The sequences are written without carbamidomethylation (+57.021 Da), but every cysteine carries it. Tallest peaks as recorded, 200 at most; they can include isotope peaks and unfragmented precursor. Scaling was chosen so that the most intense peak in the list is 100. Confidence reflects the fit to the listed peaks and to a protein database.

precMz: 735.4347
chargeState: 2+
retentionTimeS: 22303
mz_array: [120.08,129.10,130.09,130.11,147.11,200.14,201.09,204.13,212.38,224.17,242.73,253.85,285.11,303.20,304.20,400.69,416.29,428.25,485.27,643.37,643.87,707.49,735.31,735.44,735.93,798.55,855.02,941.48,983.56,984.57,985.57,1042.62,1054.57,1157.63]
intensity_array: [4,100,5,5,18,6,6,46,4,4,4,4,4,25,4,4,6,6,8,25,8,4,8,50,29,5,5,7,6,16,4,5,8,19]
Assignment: LAKDEDVGLIIVGK (0.99)
Modifications: none; Formula: C66H116N16O21; Calculated mass: 1468.8501 Da; Bonds covered: 9 of 13; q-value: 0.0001; Source protein: Electron transfer flavoprotein subunit beta (TRIADDRAFT_37485, B3RU85); Location: 110-123; Measured neutral mass: 1468.855 Da
Explained peaks: y1-H2O = 129.10, y1-NH3 = 130.09, y1-H2O iso1 = 130.11, y1 = 147.11, int(AK) = 200.14, y2 = 204.13, y3 = 303.20, y3 iso1 = 304.20, y4 = 416.29, b4 = 428.25, y12 2+ = 643.37, y12 2+ iso1 = 643.87, y8 = 798.55, b9 = 941.48, y10 = 1042.62, b10 = 1054.57, y11 = 1157.63

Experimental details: Sampled organism(s): Trichoplax sp. H2. Experimental condition: material: whole animals. Digestion protease: trypsin. Note that the data were acquired on Q Exactive with HCD fragmentation.